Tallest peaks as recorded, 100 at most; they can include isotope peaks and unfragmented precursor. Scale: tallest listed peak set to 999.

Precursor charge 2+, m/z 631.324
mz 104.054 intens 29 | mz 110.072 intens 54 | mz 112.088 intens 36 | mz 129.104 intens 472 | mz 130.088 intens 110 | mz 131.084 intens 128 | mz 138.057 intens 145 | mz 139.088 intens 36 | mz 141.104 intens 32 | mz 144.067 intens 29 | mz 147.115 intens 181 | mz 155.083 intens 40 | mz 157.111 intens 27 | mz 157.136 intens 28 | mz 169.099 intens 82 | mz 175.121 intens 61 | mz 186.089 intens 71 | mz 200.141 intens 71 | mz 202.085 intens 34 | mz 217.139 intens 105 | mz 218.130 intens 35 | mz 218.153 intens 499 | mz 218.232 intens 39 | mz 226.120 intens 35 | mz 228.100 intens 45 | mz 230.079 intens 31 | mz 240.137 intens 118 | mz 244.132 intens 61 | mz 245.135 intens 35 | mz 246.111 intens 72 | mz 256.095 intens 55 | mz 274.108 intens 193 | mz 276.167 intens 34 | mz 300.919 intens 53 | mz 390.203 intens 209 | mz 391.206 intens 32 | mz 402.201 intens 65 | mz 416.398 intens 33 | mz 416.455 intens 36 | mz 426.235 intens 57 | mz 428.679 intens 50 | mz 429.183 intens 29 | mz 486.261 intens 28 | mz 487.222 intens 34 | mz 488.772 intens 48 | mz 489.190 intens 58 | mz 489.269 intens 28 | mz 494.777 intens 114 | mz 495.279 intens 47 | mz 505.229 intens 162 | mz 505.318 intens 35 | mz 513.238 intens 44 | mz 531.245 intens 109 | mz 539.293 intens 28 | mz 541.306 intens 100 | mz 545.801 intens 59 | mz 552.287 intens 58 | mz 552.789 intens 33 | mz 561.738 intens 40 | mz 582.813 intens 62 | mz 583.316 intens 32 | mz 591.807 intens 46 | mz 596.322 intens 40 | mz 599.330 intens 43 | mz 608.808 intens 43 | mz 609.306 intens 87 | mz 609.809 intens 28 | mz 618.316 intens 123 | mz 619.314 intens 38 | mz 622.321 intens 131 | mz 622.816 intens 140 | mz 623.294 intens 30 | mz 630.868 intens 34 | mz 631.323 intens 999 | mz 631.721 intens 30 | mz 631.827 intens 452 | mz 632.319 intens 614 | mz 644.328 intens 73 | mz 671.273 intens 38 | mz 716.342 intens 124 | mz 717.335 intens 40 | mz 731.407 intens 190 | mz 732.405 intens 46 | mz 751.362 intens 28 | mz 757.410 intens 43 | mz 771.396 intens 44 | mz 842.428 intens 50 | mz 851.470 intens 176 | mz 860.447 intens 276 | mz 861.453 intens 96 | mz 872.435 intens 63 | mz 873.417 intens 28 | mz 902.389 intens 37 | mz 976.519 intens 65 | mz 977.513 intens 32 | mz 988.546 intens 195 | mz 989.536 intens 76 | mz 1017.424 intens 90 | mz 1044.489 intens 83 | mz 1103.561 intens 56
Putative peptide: (cam)-TDKELIDGDAK
Estimated confidence: probable, 85%
Lower-ranked matches: something else [unlikely, 15%]
PTMs: carbamidomethylation on the N-terminus
Share of listed intensity explained: 61%
Bonds covered: 9 of 10
Measured neutral mass: 1260.633 Da
Labelled peaks:
y1: 147.115
y2: 218.153
y4: 390.203
y5: 505.229
y6: 618.316
y7: 731.407
y8: 860.447
y9: 988.546
y9^2: 494.777
y10: 1103.561
y10^2: 552.287
b2: 274.108
b3: 402.201
b4: 531.245
b5: 644.328
b6: 757.410
b7: 872.435
b9: 1044.489
y1-H2O: 129.104
y1-NH3: 130.088
y2-H2O: 200.141
y5-H2O: 487.222
y8-H2O: 842.428
y9-NH3^2: 486.261
b2-H2O: 256.095
b4-H2O: 513.238
a1: 131.084
a2: 246.111
precursor-H2O^2: 622.321
precursor-NH3^2: 622.816
precursor^2: 631.323
internal DK: 244.132
y4 M+1: 391.206
y9^2 M+1: 495.279
y10^2 M+1: 552.789
y6 M+1: 619.314
precursor^2 M+1: 631.827
y7 M+1: 732.405
y8 M+1: 861.453

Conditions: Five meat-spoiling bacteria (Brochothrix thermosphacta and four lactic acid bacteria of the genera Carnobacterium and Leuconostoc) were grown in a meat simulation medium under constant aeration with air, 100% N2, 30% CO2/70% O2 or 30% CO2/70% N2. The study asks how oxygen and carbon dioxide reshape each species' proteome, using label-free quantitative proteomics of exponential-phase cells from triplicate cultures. Sample conditions: material: bacterial cells; medium: meat simulation medium; time: exponential growth phase. Peptides were produced with trypsin as the protease. Measured on Q Exactive HF-X (HCD).